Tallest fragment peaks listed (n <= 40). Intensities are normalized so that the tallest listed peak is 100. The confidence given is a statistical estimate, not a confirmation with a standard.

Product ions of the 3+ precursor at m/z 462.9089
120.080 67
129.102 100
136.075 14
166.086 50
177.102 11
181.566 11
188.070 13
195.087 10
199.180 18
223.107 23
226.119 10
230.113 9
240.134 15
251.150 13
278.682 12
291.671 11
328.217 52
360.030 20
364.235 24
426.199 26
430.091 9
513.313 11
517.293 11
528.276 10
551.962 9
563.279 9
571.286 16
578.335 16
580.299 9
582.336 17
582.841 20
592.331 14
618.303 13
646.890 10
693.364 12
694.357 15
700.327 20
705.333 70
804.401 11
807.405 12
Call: LIHGSGQNKTQGF
ID confidence: 90%
Modifications: none | Theoretical neutral mass: 1385.7052 Da | Precursor error: -0.2 ppm | Cleavages seen: 5 of 12 | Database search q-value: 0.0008 | From protein: Phytanoyl-CoA dioxygenase, peroxisomal (PHYH, O14832) | Position in protein: 262-274 | Species: Homo sapiens | Stretches of unproven order: L1-H3, G4-Q7, K9-Q11
Peak identities: 120.080 [imm F] | 166.086 [y1] | 199.180 [a2] | 223.107 [y2] | 364.235 [b3] | 563.279 [y5-NH3] | 580.299 [y5] | 693.364 [b7] | 694.357 [y6] | 804.401 [y7-H2O] | 807.405 [b8]

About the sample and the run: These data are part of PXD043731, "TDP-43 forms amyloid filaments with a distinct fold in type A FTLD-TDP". Sampled organism(s): Homo sapiens. The protease here was chymotrypsin. Which instrument and fragmentation? Orbitrap Eclipse and HCD.